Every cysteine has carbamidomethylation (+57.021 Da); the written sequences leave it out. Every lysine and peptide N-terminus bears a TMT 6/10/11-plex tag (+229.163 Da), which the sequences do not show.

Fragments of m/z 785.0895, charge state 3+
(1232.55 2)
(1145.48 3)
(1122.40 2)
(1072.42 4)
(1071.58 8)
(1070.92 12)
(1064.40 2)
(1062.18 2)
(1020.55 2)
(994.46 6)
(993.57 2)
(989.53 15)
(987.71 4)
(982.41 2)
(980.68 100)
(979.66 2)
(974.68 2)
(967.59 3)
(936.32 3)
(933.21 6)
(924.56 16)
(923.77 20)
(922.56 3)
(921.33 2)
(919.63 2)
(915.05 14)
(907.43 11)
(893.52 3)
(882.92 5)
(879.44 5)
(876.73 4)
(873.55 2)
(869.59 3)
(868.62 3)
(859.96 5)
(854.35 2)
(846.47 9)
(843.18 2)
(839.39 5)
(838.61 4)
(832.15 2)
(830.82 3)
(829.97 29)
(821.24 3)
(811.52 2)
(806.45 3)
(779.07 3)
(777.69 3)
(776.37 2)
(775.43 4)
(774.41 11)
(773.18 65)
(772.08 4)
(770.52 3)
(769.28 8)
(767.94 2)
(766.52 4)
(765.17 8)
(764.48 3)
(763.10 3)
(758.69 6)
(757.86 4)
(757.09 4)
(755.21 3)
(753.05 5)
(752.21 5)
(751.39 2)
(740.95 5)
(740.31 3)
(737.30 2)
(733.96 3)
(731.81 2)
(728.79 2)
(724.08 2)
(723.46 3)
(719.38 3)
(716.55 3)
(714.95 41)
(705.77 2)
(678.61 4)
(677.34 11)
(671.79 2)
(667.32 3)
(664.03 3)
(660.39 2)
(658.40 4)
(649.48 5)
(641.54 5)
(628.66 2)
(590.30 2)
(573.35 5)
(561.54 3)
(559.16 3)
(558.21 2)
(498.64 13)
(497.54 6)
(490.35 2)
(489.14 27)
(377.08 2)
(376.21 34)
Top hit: QMASQAPAMSTLTESTLK - 99%
PTMs: only the fixed ones; Molecular formula: C94[13C]8H175N23[15N]2O33S2; Precursor error: +1.4 ppm; Matched intensity: 44%; Bonds covered: 11 of 17; Protein match: Nuclear pore complex protein Nup214 (Nup214, Q80U93); Protein's organism: Mus musculus; Neutral mass: 2352.247 Da
Peak assignments: y1 = 376.21, y1 iso1 = 377.08, b2 = 489.14, y3 = 590.30, y4 = 677.34, y11++ = 705.77, b12-H2O++ = 714.95, y5 = 806.45, b14-H2O++ = 829.97, b6 = 846.47, y6 = 907.43, b16-H2O++ or y16-H2O++ = 923.77, b17-H2O++ = 980.68, b17++ or y17-H2O++ = 989.53, y7 = 1020.55, b9 = 1145.48, b10 = 1232.55

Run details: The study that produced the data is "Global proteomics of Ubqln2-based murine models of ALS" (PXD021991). Organisms in this study: Homo sapiens and Mus musculus. Sample details: material: hippocampus; tmt channels: Ubqln2 knockout and wild type littermates mixed; method: TMT10-plex SPS-MS3, Orbitrap Fusion; fraction: 9. Digestion was done with trypsin. MS2 fragmentation method: CID. The fragment scans are low resolution (about ±0.5 m/z).